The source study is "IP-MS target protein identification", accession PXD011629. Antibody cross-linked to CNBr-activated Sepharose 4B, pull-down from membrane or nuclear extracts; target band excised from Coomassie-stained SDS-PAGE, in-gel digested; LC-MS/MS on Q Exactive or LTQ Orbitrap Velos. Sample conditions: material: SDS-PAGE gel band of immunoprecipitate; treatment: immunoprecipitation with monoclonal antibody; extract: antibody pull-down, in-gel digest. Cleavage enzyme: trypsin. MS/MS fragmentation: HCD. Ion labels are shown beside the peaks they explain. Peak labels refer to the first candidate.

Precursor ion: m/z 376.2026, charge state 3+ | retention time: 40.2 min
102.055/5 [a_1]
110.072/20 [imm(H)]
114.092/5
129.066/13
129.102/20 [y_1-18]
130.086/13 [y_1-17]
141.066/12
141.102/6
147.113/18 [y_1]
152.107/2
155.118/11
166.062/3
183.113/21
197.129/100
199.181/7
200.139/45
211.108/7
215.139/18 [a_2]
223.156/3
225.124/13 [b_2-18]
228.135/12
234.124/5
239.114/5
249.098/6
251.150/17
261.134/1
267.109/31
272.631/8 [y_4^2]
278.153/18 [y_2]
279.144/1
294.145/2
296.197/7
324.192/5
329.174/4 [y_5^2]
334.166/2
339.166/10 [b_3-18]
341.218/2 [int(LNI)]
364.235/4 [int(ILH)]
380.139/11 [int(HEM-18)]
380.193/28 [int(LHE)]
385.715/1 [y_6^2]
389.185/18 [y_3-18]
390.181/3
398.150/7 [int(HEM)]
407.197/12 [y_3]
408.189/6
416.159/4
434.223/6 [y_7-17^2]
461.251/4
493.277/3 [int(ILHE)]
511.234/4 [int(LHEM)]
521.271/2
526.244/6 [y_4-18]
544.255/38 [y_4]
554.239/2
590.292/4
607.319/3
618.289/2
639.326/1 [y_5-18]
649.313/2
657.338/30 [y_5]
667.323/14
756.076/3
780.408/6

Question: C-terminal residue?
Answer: Lysine, i.e. K.

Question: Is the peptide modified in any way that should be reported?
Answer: Nope.

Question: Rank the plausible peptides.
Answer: ELNILHEMK, probability 99%